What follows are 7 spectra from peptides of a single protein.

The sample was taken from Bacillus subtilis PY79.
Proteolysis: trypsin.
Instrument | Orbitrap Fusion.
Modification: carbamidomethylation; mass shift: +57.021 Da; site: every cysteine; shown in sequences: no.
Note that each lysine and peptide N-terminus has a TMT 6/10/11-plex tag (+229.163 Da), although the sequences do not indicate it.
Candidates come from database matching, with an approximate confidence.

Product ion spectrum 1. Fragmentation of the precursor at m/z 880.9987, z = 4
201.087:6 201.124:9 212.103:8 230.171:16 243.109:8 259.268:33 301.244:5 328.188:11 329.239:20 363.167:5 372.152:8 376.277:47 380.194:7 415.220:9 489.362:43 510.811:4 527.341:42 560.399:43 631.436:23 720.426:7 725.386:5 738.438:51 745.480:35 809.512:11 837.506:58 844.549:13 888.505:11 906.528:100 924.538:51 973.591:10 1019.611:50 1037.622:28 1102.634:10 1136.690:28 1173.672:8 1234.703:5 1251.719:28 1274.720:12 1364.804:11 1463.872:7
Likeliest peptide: VPTPNVSLVDLVAELNQEVTAEEVNAALK
Certainty: 0.90
Lower-ranked matches: none in contention
Peak labels: internal AE at 201.09, internal SL at 201.12, internal PN at 212.10, whole tag at 230.17, internal NQ at 243.11, a1 at 301.24, internal LVD at 328.19, b1 at 329.24, internal NQE at 372.15, y1 at 376.28, internal SLVD at 415.22, y2 at 489.36, b3 at 527.34, y3 at 560.40, y4 at 631.44, b5-H2O at 720.43, b5 at 738.44, y5 at 745.48, a6 at 809.51, b6 at 837.51, y6 at 844.55, b7-H2O at 906.53, b7 at 924.54, y7 at 973.59, b8-H2O at 1019.61, b8 at 1037.62, y8 at 1102.63, b9 at 1136.69, y9 at 1173.67, b10-NH3 at 1234.70, b10 at 1251.72, y10 at 1274.72, b11 at 1364.80, b12 at 1463.87

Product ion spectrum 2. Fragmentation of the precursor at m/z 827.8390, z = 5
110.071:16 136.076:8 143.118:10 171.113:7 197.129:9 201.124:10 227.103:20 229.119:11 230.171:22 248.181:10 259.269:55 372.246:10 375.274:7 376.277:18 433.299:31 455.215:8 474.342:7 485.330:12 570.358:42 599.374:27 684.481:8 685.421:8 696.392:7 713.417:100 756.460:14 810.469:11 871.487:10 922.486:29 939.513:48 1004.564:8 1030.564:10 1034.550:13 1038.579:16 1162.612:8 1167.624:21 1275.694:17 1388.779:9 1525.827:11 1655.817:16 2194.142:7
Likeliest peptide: AALNNPEVEVVAVNDLTDANM(ox)LAHLLQYDSVHGK
Certainty: 0.99
Lower-ranked matches: none in contention
Peak labels: imm H at 110.07, imm Y at 136.08, internal VA-CO at 143.12, internal VA at 171.11, internal EV-CO at 201.12, internal PE at 227.10, internal EV at 229.12, whole tag at 230.17, b2 at 372.25, y1 at 376.28, y2 at 433.30, internal PEVE at 455.22, b3 at 485.33, y3 at 570.36, b4 at 599.37, a5 at 685.42, b5-NH3 at 696.39, b5 at 713.42, y5 at 756.46, b6 at 810.47, y6 at 871.49, b7-NH3 at 922.49, b7 at 939.51, y7 at 1034.55, b8 at 1038.58, y8 at 1162.61, b9 at 1167.62, y9 at 1275.69, y10 at 1388.78, y11 at 1525.83, y18-CH4SO at 2194.14

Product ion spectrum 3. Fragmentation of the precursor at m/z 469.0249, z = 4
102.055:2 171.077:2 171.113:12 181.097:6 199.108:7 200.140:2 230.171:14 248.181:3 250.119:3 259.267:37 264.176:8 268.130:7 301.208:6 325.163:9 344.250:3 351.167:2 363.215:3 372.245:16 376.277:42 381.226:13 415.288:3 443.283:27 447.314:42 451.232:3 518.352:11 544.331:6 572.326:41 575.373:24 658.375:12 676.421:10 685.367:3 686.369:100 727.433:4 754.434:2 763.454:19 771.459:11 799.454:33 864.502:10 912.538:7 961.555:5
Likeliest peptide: AAAENIIPTSTGAAK
Certainty: 0.99
Lower-ranked matches: none in contention
Peak labels: imm E at 102.06, internal PT-CO at 171.11, internal PT-H2O at 181.10, internal PT at 199.11, whole tag at 230.17, b1 at 301.21, a2 at 344.25, b2 at 372.25, y1 at 376.28, a3 at 415.29, b3 at 443.28, y2 at 447.31, y3 at 518.35, a4 at 544.33, b4 at 572.33, y4 at 575.37, a5 at 658.38, y5 at 676.42, b5 at 686.37, y6 at 763.45, a6 at 771.46, b6 at 799.45, y7 at 864.50, b7 at 912.54, y8 at 961.56

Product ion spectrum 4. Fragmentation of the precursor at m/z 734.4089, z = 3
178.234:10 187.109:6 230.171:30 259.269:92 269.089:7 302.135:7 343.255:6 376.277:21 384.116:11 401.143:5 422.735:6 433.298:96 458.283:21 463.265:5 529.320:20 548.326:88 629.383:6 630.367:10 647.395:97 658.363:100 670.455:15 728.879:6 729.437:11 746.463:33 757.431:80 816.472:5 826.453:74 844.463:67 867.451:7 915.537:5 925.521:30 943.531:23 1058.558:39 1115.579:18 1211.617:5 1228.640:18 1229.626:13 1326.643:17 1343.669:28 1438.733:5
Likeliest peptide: LDAEVSVDGNNLVVNGK
Certainty: 0.99
Lower-ranked matches: none in contention
Peak labels: internal VS at 187.11, whole tag at 230.17, internal SVD at 302.14, b1 at 343.26, y1 at 376.28, internal DGNN at 401.14, y2 at 433.30, b2 at 458.28, b3 at 529.32, y4-NH3 at 629.38, a4 at 630.37, b4 at 658.36, a5 at 729.44, b5 at 757.43, a6 at 816.47, b6-H2O at 826.45, b6 at 844.46, a7 at 915.54, b7-H2O at 925.52, b7 at 943.53, b8 at 1058.56, b9 at 1115.58, b10-H2O at 1211.62, b10 at 1229.63, b11-NH3 at 1326.64, b11 at 1343.67, b12-H2O at 1438.73

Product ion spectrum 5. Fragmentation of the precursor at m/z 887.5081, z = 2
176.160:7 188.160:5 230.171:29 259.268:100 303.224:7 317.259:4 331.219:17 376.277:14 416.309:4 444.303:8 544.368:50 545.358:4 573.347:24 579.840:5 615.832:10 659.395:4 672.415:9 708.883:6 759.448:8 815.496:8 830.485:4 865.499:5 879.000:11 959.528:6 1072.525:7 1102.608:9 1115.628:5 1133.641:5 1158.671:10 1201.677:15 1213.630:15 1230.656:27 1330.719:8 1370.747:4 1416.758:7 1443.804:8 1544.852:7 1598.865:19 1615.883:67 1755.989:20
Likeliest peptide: TIEVSAERDPAK
Certainty: 0.99
Lower-ranked matches: none in contention
Peak labels: whole tag at 230.17, a1 at 303.22, b1 at 331.22, y1 at 376.28, a2 at 416.31, b2 at 444.30, y3 at 544.37, b3 at 573.35, b9++ at 615.83, y4 at 659.40, b4 at 672.42, b5 at 759.45, y5 at 815.50, b6 at 830.49, precursor-NH3++ at 879.00, b7 at 959.53, y8 at 1102.61, b8 at 1115.63, y9 at 1201.68, b9-NH3 at 1213.63, b9 at 1230.66, y10 at 1330.72, y11 at 1443.80

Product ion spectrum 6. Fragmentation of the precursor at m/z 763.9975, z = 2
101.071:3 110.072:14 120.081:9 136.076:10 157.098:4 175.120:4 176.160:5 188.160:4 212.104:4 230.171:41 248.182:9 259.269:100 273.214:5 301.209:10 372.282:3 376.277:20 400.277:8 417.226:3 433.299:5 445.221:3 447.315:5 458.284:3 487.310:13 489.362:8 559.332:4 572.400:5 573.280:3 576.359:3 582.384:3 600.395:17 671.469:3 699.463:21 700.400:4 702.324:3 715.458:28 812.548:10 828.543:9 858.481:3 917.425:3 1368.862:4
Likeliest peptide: AVSLVLPELK
Certainty: 0.99
Lower-ranked matches: none in contention
Peak labels: whole tag at 230.17, a1 at 273.21, b1 at 301.21, a2 at 372.28, y1 at 376.28, b2 at 400.28, b3 at 487.31, y2 at 489.36, a4 at 572.40, b4-H2O at 582.38, b4 at 600.40, a5 at 671.47, b5 at 699.46, y4 at 715.46, b6 at 812.55, y5 at 828.54

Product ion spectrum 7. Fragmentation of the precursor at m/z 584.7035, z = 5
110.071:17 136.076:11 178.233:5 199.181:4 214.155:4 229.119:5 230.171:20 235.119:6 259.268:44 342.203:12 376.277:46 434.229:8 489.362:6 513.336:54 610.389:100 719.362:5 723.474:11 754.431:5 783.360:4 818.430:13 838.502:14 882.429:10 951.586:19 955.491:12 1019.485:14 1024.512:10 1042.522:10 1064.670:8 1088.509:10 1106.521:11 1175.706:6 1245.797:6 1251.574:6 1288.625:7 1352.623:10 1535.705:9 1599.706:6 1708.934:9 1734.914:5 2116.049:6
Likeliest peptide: GM(ox)M(ox)TTVHSYTNDQQILDLPHK
Certainty: 0.99
Lower-ranked matches: none in contention
Peak labels: imm H at 110.07, imm Y at 136.08, internal LD at 229.12, whole tag at 230.17, internal PH at 235.12, internal ILD at 342.20, y1 at 376.28, b2 at 434.23, y2 at 513.34, y3 at 610.39, b5-CH4SO at 719.36, y4 at 723.47, b5 at 783.36, b6-CH4SO at 818.43, y5 at 838.50, b6 at 882.43, y6 at 951.59, b7-CH4SO at 955.49, b7 at 1019.49, b8-CH4SO at 1042.52, y7 at 1064.67, b8-H2O at 1088.51, b8 at 1106.52, y8-NH3 at 1175.71, b9-H2O at 1251.57, b10-H2O at 1352.62, b12-CH4SO at 1535.71, b12 at 1599.71

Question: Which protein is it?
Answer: Glyceraldehyde-3-phosphate dehydrogenase 1 (gapA, P09124).

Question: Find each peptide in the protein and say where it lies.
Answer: AALNNPEVEVVAVNDLTDANMLAHLLQYDSVHGK (20-53), LDAEVSVDGNNLVVNGK (54-70), TIEVSAERDPAK (71-82), GMMTTVHSYTNDQQILDLPHK (173-193), AAAENIIPTSTGAAK (200-214), AVSLVLPELK (215-224), VPTPNVSLVDLVAELNQEVTAEEVNAALK (234-262).

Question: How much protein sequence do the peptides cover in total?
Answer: Covered residues: 138/335 (41%).